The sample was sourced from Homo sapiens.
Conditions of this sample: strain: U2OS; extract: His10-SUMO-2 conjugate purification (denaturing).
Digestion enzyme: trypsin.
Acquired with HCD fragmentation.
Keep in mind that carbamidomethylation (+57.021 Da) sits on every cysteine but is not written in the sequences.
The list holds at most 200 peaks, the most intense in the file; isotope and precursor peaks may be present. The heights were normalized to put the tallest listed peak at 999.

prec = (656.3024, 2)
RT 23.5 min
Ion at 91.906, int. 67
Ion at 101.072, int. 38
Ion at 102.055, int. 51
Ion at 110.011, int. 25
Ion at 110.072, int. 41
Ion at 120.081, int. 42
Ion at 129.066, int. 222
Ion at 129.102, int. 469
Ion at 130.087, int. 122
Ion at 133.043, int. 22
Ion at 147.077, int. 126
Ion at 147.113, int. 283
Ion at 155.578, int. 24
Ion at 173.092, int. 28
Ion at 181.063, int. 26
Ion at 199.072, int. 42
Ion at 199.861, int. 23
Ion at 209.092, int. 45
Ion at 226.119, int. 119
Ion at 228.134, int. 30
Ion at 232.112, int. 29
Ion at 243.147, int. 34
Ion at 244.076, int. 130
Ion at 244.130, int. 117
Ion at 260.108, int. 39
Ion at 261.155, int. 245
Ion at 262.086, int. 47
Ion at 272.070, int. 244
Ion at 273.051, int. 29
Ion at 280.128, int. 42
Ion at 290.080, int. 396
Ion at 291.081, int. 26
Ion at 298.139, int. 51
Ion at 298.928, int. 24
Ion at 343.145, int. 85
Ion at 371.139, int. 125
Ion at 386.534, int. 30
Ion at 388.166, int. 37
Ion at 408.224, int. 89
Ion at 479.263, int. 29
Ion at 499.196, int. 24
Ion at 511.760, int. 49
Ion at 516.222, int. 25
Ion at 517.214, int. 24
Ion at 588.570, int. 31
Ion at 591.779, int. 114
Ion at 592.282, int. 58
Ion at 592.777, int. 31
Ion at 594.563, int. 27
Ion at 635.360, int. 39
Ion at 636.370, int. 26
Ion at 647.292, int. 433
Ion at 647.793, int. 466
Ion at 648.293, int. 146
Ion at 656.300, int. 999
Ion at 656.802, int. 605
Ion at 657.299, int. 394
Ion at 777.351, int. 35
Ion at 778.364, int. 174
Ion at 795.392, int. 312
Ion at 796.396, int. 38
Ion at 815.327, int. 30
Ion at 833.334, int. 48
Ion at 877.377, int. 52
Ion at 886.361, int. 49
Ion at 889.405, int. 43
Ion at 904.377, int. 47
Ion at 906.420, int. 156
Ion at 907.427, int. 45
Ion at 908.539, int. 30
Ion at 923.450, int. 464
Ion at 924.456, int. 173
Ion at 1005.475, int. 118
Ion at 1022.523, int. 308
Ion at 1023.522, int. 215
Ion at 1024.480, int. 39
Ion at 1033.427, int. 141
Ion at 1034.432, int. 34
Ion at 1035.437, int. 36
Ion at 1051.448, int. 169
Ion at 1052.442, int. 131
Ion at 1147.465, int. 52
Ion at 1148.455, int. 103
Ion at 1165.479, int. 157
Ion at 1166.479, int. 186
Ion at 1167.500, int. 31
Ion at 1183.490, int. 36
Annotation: 147.113 (y1 +K) | 261.155 (y2 +N) | 408.224 (y3 +F) | 479.263 (y4 +A) | 635.360 (y5 +R) | 795.392 (y6 +C) | 923.450 (y7 +Q) | 1022.523 (y8 +V) | 511.760 (y8++) | 591.779 (y9++ +C) | 290.080 (b2 +EC) | 517.214 (b4 +VQ) | 833.334 (b6 +CR) | 904.377 (b7 +A) | 1051.448 (b8 +F) | 1165.479 (b9 +N) | 129.102 (y1-H2O) | 130.087 (y1-NH3) | 243.147 (y2-H2O) | 244.130 (y2-NH3) | 778.364 (y6-NH3) | 906.420 (y7-NH3) | 1005.475 (y8-NH3) | 272.070 (b2-H2O) | 371.139 (b3-H2O) | 499.196 (b4-H2O) | 815.327 (b6-H2O) | 886.361 (b7-H2O) | 1033.427 (b8-H2O) | 1147.465 (b9-H2O) | 1148.455 (b9-NH3) | 102.055 (a1) | 262.086 (a2) | 647.292 (precursor-H2O++) | 647.793 (precursor-NH3++) | 656.300 (precursor++) | 228.134 (int. VQ) | 232.112 (int. CV-CO) | 260.108 (int. CV) | 388.166 (int. CVQ) | 101.072 (Imm-Q) | 120.081 (Imm-F) | 133.043 (Imm-C(cam)) | 291.081 (b2 iso1) | 592.282 (y9++ iso1) | 648.293 (precursor-NH3++ iso1) | 656.802 (precursor++ iso1) | 657.299 (precursor++ iso2) | 796.396 (y6 iso1) | 907.427 (y7-NH3 iso1) | 924.456 (y7 iso1) | 1023.522 (y8 iso1) | 1034.432 (b8-H2O iso1) | 1035.437 (b8-H2O iso2) | 1166.479 (b9 iso1)
Top hit: ECVQCRAFNK (99%)
Elemental formula: C53H86N18O17S2
Theoretical neutral mass: 1310.5860 Da
Precursor mass error: +3.3 ppm
Intensity explained: 84%
Cleavages seen: 9 of 9
Protein: Integrin beta-1 (ITGB1, P05556)
Residues: 645-654
Protein's organism: Homo sapiens
Observed mass: 1310.590 Da
Stretches of unproven order: none